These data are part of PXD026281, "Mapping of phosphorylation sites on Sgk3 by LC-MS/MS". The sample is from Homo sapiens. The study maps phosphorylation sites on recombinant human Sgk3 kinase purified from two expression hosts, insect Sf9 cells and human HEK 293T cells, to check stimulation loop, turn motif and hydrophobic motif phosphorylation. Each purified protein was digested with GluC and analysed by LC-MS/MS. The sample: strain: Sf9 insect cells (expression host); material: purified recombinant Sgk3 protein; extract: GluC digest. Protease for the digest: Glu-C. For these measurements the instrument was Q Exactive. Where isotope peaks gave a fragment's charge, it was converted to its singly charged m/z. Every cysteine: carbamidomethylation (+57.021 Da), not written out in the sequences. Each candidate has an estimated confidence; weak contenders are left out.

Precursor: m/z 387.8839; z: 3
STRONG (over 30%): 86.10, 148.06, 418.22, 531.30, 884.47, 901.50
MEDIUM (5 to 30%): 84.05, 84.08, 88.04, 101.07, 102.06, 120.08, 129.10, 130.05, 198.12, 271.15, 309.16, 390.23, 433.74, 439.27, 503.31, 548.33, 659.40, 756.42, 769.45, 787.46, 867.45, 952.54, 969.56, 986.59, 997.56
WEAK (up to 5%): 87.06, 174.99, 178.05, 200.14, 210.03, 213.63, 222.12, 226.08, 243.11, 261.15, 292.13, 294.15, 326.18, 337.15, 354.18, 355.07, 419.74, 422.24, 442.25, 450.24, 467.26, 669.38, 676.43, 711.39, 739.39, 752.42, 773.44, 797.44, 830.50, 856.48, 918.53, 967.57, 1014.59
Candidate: RNFLKQNIE (0.99)
Modified residues: none
Elemental formula: C51H84N16O15
Calculated monoisotopic mass: 1160.6302 Da
Precursor error: -0.3 ppm
Explained intensity: 74%
Protein match: Glutamyl endopeptidase (sspA, P0C1U8)
Residues: 271-279
Measured neutral mass: 1160.630 Da
Cleavage: one end was not made by the enzyme
Peak identities: y1+ 148.06; y2+ 261.15; b2+ 271.15; b3+ 418.22; b4+ 531.30; b5+ 659.40; b6+ 787.46; b7+ 901.50; b8+ 1014.59; y1-H2O+ 130.05; b6-H2O+ 769.45; b7-NH3+ 884.47; b7-H2O++ 442.25; b8-NH3+ 997.56; a3+ 390.23; a4+ 503.31; a8+ 986.59; internal-QN 243.11; E-H2O immonium 84.05; K-NH3 immonium 84.08; L/I immonium 86.10; N immonium 87.06; Q immonium 101.07; E immonium 102.06; F immonium 120.08